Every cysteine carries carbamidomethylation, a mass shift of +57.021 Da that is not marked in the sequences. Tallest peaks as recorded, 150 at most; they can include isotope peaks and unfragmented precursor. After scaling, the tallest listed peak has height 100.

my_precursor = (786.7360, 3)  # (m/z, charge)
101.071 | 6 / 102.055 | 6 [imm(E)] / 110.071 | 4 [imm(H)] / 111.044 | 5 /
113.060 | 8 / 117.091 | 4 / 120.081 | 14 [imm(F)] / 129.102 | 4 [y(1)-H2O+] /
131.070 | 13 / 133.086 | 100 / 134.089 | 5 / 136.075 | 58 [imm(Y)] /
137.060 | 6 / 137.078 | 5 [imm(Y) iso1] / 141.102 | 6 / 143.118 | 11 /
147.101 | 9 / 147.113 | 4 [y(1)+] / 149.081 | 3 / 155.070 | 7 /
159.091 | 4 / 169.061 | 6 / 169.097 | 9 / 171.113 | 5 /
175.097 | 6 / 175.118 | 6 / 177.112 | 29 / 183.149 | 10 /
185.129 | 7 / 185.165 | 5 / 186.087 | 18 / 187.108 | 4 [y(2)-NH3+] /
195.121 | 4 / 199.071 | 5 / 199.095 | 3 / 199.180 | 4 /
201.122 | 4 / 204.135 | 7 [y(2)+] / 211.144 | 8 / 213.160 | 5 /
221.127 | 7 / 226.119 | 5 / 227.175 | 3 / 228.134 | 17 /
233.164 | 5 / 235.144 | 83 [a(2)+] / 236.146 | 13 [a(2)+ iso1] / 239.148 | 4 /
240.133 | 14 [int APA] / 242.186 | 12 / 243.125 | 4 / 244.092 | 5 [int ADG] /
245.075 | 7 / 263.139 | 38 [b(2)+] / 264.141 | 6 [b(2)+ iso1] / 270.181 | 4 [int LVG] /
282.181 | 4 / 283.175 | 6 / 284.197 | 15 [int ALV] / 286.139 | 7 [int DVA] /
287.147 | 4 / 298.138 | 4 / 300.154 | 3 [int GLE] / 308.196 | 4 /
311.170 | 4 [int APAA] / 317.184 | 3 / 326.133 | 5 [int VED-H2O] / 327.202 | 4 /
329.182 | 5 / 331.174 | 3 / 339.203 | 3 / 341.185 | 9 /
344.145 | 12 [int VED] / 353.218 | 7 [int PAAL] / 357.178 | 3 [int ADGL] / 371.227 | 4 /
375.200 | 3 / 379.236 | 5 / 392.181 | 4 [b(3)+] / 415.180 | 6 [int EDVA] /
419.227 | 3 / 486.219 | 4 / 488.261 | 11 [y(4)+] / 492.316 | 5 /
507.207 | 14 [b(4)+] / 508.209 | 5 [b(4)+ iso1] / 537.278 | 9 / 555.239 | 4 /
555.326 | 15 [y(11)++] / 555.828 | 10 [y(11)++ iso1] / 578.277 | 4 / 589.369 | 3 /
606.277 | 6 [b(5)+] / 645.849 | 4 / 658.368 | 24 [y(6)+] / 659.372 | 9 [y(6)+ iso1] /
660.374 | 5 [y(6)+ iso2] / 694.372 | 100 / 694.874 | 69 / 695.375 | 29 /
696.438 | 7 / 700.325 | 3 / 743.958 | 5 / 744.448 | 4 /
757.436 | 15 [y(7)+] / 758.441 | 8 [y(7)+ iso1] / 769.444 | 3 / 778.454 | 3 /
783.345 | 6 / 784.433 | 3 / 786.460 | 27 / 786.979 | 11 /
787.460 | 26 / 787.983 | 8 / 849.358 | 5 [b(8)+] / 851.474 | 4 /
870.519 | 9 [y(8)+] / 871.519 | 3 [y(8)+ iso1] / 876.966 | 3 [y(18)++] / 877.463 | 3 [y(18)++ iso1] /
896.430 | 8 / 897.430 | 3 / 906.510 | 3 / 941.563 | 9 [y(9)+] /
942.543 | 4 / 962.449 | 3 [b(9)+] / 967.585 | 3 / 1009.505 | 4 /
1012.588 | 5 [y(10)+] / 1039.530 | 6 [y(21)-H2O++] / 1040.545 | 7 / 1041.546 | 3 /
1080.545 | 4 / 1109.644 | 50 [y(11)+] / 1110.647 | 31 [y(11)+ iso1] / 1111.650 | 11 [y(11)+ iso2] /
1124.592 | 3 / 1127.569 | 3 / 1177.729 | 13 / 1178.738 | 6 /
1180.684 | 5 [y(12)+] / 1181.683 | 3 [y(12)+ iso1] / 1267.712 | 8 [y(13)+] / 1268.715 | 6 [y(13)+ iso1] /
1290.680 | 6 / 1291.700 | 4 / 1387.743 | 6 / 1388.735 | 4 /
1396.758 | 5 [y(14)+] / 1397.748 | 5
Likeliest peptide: YVEDVADGLESAPAALVGLFHGK
Estimated probability: 0.99
Modifications: none
Calculated mass: 2357.1903 Da
Bond coverage: 17 of 22
Measured neutral mass: 2357.186 Da
Order taken from the database: Y1-V2, A6-G8, G18-L19, F20-H21

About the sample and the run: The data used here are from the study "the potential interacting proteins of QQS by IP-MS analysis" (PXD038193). The sample was taken from Arabidopsis thaliana. Conditions of this sample: material: anthers; time: flower stage 12-15; genotype: QQS overexpression (35S:QQS-Flag); extract: anti-FLAG immunoprecipitation. Digest: trypsin. How were the spectra acquired? On LTQ, using HCD.